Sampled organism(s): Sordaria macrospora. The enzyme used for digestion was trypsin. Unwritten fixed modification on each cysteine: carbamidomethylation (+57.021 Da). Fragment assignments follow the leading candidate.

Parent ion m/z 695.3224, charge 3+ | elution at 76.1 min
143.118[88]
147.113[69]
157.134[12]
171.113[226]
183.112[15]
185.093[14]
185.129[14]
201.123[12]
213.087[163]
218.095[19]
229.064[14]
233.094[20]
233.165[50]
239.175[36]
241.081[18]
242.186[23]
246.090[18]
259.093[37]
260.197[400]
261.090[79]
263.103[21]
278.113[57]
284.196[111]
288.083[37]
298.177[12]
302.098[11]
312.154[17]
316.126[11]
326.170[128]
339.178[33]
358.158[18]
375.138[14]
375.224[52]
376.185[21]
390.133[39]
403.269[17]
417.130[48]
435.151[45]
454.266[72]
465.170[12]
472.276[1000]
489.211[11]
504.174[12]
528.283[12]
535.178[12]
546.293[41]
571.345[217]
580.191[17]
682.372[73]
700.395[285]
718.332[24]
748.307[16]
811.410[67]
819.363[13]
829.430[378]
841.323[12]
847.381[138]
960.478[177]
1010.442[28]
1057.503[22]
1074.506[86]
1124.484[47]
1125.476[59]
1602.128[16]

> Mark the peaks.
147.113  y(1) +K
260.197  y(2) +L
375.224  y(3) +D
472.276  y(4) +P
571.345  y(5) +V
700.395  y(6) +E
829.430  y(7) +E
960.478  y(8) +M
1074.506  y(9) +N
171.113  b(2) +VA
284.196  b(3) +L
546.293  b(5) +FN(deam)
718.332  b(7) +GD
847.381  b(8) +E
1010.442  b(9) +Y
1124.484  b(10) +N
242.186  y(2)-H2O
454.266  y(4)-H2O
682.372  y(6)-H2O
528.283  b(5)-H2O
143.118  a(2)
157.134  AL-CO internal
185.093  PD-CO internal
185.129  AL internal
213.087  PD internal
218.095  NM-CO internal
233.094  ME-CO internal
241.081  EE-H2O internal
246.090  NM internal
259.093  EE internal
261.090  ME internal
263.103  FN(deam) internal
278.113  YN internal
288.083  N(deam)GD internal
302.098  GDE internal
312.154  VPD internal
326.170  EVP internal
358.158  EEV internal
376.185  LFN(deam) internal
390.133  MEE internal
435.151  FN(deam)GD internal
504.174  NMEE internal

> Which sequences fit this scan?
VALFN(deam)GDEYNMEEVPDLK, 0.98

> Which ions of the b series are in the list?
b2, b3, b5, b7, b8, b9 and b10.

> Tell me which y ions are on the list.
y1, y2, y3, y4, y5, y6, y7, y8 and y9.

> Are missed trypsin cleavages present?
No missed cleavages.